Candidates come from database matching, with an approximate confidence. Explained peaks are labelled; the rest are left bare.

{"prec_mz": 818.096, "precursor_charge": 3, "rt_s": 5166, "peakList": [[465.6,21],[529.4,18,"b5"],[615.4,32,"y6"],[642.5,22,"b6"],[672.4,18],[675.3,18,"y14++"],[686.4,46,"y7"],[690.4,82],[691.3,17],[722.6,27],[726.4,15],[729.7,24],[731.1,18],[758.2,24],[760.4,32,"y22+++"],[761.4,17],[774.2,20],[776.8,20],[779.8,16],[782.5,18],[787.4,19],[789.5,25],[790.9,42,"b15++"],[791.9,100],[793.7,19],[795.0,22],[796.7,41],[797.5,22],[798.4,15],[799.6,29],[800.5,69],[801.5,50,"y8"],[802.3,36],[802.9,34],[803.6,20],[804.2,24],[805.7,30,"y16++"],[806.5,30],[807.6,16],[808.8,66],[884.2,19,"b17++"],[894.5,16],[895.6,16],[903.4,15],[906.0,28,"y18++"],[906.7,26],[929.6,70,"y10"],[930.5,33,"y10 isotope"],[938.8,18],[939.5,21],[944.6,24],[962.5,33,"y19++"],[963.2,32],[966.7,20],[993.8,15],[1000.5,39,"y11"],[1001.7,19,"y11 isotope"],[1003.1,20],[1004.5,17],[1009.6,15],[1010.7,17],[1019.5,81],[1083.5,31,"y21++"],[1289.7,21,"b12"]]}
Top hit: SSLKLLSNLFAN[Deamidated]YAGADAPADKGK (fair); alternatively SSLKLLSN[Deamidated]LFANYAGADAPADKGK (speculative)
The peaks do not settle the modification site.
Protein match: Myosin-7 (Myh7, Q91Z83); Protein positions: 612-635; Organism: Mus musculus; Measured neutral mass: 2451.266 Da

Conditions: The sample is from Mus musculus. Proteins were digested with trypsin. Setup: LTQ Orbitrap Elite, CID. Fragment m/z values are accurate only to about 0.5.